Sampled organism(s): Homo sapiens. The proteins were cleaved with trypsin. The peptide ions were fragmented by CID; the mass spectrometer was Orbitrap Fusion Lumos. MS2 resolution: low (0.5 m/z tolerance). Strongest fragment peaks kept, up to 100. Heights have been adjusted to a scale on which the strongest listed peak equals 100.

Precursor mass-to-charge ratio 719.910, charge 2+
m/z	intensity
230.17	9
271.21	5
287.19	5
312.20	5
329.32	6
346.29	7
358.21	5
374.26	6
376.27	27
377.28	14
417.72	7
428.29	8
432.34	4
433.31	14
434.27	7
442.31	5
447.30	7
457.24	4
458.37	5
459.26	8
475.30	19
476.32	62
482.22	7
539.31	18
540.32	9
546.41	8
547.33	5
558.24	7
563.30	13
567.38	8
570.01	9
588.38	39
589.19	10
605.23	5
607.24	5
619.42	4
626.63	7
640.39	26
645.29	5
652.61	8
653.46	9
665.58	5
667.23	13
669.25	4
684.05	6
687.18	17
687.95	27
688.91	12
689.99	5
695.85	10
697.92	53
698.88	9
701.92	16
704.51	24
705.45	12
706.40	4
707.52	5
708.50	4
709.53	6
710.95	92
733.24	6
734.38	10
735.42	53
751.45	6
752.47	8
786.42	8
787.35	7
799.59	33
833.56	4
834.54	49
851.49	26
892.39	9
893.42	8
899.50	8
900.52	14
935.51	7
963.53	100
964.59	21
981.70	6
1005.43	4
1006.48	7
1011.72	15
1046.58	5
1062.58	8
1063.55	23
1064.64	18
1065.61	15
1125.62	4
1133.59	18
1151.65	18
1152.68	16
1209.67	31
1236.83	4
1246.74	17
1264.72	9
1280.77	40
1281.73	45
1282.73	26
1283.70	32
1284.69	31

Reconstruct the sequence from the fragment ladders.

A precursor at m/z 719.910 with charge 2+ means a neutral mass of 1437.805 Da.

The y ions, taken from the C-terminus, build up from water plus a proton (19.018):
y? 476.32: +457.30 = unidentified residues
y? 704.51: +228.19 = possibly D + L/I, or E + V, or M + P, or N + N
y? 851.49: +146.98 = F
y? 964.59: +113.10 = L/I
y? 1065.61: +101.02 = T
y? 1152.68: +87.07 = S
Last y ion to whole peptide (MH+): 286.13 = G with the terminal +229.16

b ladder from the N-terminus, baseline proton = 1.007:
b1 287.19: +286.18 = G with the terminal +229.16
b2 374.26: +87.07 = S
b3 475.30: +101.04 = T
b4 588.38: +113.08 = L/I
b5 735.42: +147.04 = F
b6 834.54: +99.12 = V
b7 963.53: +128.99 = E
b8 1064.64: +101.11 = T
b9 1151.65: +87.01 = S
b10 1264.72: +113.07 = L/I
Last b -> MH+ - H2O (whole peptide): 156.08 = R

The match is (+229.16)-GSTLFVETSLR (calculated mass 1437.803 Da). The masses do not tell L from I, so that choice is not read from the ladders.

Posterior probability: 0.99
What each peak is: 271.21: y2-NH3; 287.19: b1; 346.29: a2; 358.21: y3-NH3; 374.26: b2; 447.30: a3; 457.24: b3-H2O; 459.26: y4-NH3; 475.30: b3; 476.32: y4; 588.38: b4; 589.19: b4 isotope; 704.51: y6; 705.45: y6 isotope; 710.95: prec-H2O²⁺; 735.42: b5; 833.56: y7-H2O; 834.54: b6; 851.49: y7; 963.53: b7; 964.59: y8; 1046.58: b8-H2O; 1064.64: b8; 1065.61: y9; 1133.59: b9-H2O; 1151.65: b9; 1152.68: y10; 1246.74: b10-H2O; 1264.72: b10